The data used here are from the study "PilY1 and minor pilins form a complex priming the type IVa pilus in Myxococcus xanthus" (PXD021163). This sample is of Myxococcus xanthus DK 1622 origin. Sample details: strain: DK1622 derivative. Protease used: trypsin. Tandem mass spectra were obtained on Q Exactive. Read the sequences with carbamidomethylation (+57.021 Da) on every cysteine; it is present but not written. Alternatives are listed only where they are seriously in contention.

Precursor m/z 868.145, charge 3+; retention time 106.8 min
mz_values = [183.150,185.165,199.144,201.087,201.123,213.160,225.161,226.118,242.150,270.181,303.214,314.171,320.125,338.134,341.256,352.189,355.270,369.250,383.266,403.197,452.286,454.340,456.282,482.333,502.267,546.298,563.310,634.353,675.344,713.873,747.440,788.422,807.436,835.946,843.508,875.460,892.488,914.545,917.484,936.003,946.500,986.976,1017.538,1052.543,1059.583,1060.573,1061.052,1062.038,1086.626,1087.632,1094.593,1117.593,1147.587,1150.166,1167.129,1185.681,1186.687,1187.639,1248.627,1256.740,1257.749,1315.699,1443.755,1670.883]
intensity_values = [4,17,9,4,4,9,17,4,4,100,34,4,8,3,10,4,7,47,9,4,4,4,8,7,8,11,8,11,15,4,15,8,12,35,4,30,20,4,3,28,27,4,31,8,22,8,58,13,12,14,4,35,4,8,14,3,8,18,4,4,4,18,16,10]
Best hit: GLVVISYSLGGLQQQLASLEQDKR
Probability: 0.99
Chemical formula: C114H192N32O37 | Intensity explained: 76% | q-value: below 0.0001 | Species: Myxococcus xanthus | Observed mass: 2601.413 Da | Residues the ladder does not order: G1-V3, G11-L12, Q21-D22, K23-R24
Annotation:
internal LV-CO	185.165
internal VV	199.144
internal IS	201.123
internal LV	213.160
internal LQ	242.150
b3	270.181
y2	303.214
internal SYS-H2O	320.125
internal SYS	338.134
a4	341.256
b4	369.250
a5	454.340
b5	482.333
y4	546.298
y5	675.344
y12-NH3++	713.873
y6	788.422
y14++	807.436
y15++	835.946
y7	875.460
y16++	892.488
y17++	936.003
y8	946.500
y18++	1017.538
y19-NH3++	1052.543
y9	1059.583
y19++	1061.052
y20++	1117.593
y21++	1167.129
y10	1187.639
y11	1315.699
y12	1443.755
y15	1670.883